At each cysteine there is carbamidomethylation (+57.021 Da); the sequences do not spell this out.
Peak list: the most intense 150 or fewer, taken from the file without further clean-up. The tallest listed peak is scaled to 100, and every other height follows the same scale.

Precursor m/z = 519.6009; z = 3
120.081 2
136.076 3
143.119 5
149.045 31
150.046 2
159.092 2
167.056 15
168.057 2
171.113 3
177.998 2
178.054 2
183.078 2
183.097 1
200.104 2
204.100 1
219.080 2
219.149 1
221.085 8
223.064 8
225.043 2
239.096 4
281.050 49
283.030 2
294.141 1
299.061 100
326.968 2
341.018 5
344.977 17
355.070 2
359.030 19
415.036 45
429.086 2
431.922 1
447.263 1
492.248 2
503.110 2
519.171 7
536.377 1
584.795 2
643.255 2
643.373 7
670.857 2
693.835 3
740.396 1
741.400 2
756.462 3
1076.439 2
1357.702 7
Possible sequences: {"AQAMFDHIPVGVGSK": "60%"}
Peak annotations: 120.08 F immonium, 183.08 b2-NH3, 200.10 b2, 447.26 y5, 643.37 y7, 756.46 y8, 1357.70 y13

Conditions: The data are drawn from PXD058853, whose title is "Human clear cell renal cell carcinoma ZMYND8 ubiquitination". Material from Homo sapiens was analysed. Sample details: strain: HEK293T; material: cell lysate immunoprecipitate; genotype: overexpression of tagged ZMYND8, ubiquitin and SPOP. The protein sample was treated with trypsin for digestion. Spectra from LTQ Orbitrap Elite. Where isotope peaks gave a fragment's charge, it was converted to its singly charged m/z.